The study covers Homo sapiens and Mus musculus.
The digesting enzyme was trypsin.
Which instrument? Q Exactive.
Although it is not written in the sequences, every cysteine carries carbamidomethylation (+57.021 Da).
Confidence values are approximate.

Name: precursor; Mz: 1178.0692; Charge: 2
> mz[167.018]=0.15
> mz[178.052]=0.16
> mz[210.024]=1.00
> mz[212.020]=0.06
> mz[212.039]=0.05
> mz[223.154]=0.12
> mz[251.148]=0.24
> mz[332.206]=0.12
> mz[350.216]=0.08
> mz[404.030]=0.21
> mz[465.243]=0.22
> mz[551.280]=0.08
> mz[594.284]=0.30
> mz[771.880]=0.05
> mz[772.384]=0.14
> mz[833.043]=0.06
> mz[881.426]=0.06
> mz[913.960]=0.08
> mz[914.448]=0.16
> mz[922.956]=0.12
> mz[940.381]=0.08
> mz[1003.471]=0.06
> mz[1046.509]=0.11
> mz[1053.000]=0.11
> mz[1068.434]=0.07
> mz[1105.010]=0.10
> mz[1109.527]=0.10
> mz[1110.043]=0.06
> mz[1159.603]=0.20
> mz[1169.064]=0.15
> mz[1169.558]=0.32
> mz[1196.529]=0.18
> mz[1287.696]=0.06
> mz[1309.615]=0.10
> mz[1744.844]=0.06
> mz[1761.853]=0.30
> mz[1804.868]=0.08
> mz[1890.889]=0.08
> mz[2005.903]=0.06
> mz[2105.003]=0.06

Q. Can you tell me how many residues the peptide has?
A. A total of 19 residues.

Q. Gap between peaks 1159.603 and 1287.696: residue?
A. The residue matching the gap of 128.093 is lysine (K), residue mass 128.095.

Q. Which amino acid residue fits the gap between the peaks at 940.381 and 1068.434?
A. Gap 128.053: glutamine (Q), residue mass 128.059.

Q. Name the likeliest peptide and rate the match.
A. HLVDEPQNLIKQNCDQFEK (0.99)

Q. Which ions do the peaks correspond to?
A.
- 223.154: a2+
- 251.148: b2+
- 332.206: b3-H2O+
- 350.216: b3+
- 465.243: b4+
- 551.280: y4+
- 594.284: b5+
- 881.426: y14++
- 940.381: y7+
- 1003.471: y16++
- 1046.509: b9+
- 1053.000: y17++
- 1068.434: y8+
- 1105.010: b18++
- 1109.527: y18++
- 1159.603: b10+
- 1169.064: precursor-H2O++
- 1169.558: precursor-NH3++
- 1196.529: y9+
- 1287.696: b11+
- 1309.615: y10+
- 1744.844: y14-NH3+
- 1761.853: y14+
- 1804.868: b15+
- 1890.889: y15+
- 2005.903: y16+
- 2105.003: y17+

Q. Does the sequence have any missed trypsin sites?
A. Count: 1. Location: after K11.